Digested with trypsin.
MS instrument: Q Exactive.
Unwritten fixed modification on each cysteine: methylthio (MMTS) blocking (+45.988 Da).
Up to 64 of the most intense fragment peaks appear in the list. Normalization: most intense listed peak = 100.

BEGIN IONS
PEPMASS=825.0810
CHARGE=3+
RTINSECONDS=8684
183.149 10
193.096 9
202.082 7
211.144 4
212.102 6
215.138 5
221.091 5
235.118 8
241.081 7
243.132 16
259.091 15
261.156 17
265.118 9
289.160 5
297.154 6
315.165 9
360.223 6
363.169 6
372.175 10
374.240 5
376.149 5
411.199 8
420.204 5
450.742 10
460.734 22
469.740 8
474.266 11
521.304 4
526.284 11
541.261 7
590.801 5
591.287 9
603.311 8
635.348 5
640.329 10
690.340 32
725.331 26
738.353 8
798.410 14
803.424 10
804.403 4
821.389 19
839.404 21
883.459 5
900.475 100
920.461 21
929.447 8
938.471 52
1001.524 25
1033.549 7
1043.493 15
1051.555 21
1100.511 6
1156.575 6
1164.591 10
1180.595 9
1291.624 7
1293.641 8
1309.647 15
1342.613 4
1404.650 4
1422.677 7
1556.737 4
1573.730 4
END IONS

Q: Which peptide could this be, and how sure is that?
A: HPQEVFTVIEEYTPISENVGGK
ID confidence: near certain, 99%
Lower-ranked matches: none

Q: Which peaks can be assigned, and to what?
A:
183.149 → int. PI-28
211.144 → int. PI
215.138 → int. IE-28
235.118 → b2
241.081 → int. EE-18
243.132 → int. IE
259.091 → int. EE
261.156 → y3
265.118 → int. YT
360.223 → y4
372.175 → int. IEE
411.199 → b7-18^2+
420.204 → b7^2+
450.742 → y9^2+
460.734 → b8-18^2+
469.740 → b8^2+
474.266 → y5
526.284 → b9^2+
541.261 → int. PISEN
590.801 → b10^2+
591.287 → b5
603.311 → y6
640.329 → int. PISENV
690.340 → y7
738.353 → b6
803.424 → y8
821.389 → b7-18
839.404 → b7
883.459 → y9-17
900.475 → y9
920.461 → b8-18
938.471 → b8
1001.524 → y10
1033.549 → b9-18
1051.555 → b9
1164.591 → y11
1180.595 → b10
1291.624 → b11-18
1293.641 → y12
1309.647 → b11
1404.650 → y13-18
1422.677 → y13
1556.737 → b13-17